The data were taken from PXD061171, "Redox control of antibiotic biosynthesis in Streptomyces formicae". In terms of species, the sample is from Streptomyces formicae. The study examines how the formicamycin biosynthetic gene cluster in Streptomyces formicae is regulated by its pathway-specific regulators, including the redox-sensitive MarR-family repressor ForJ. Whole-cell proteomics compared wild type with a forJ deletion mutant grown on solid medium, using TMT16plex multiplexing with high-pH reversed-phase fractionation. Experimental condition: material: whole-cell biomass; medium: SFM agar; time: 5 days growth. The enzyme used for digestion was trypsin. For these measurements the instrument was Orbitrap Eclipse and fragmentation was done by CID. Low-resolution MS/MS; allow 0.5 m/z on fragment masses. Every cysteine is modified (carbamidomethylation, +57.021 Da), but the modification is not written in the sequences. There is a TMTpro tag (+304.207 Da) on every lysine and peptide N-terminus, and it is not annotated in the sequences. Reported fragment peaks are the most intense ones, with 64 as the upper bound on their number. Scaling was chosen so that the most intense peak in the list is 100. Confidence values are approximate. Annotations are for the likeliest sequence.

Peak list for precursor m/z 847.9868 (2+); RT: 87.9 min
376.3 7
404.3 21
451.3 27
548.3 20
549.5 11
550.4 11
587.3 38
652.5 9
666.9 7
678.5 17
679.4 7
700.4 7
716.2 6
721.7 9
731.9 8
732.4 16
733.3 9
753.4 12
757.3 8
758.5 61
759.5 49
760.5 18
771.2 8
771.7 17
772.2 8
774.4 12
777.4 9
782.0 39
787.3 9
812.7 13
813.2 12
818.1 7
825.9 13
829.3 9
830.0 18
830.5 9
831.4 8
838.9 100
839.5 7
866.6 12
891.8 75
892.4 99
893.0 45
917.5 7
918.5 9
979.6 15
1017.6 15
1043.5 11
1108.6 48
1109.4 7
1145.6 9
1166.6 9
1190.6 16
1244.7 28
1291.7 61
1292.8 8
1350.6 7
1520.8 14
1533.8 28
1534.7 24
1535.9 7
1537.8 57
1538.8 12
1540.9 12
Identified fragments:
- y5, 587.3
- y6 +E, 716.2
- y7 +I, 829.3
- y9 +TL, 1043.5
- y10 +F, 1190.6
- y11 +T, 1291.7
- b1 +V, 404.3
- b3 +TF, 652.5
- b4 +T, 753.4
- b5 +L, 866.6
- b6 +I, 979.6
- b7 +E, 1108.6
- b11, 1520.8
- a1, 376.3
- p-H2O++, 838.9
- y11 M+1, 1292.8
Top candidate: VTFTLIEPVTDR
Assignment confidence: confident, 99%
Other possibilities: none
Modifications: only the fixed ones; Formula: C71[13C]7H128N16[15N]2O23; Theoretical neutral mass: 1693.9575 Da; Precursor error: +0.9 ppm; From protein: 4-hydroxyphenylpyruvate dioxygenase (KY5_6719, A0A291QJN3)